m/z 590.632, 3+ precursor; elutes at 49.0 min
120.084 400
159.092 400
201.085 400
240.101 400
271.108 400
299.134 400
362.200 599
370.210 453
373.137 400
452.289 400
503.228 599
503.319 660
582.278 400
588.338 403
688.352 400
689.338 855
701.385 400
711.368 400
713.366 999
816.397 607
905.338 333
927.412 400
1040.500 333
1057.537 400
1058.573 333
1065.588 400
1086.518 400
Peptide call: WTGSAPILQQYYNTK
Probability correct: 90%
Chemical formula: C82H120N20O24; Calculated monoisotopic mass: 1768.8784 Da; Matched intensity: 31%; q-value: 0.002; Order not fixed by the main ion series: W1-A5, P6-I7, L8-Q9, Q10-K15
Fragment matches: W immonium = 159.092 | internal-LQQ = 370.210 | internal-PILQ = 452.289 | b(5) = 503.228 | b(7) = 713.366 | y(6) = 816.397 | y(8) = 1057.537

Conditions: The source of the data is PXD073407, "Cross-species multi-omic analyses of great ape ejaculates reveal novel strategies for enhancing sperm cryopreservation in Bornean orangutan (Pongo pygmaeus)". Organisms in this study: Pan troglodytes and Pongo pygmaeus. Sample details: material: sperm cells. Proteins were digested with trypsin. Spectrometer: Orbitrap Fusion.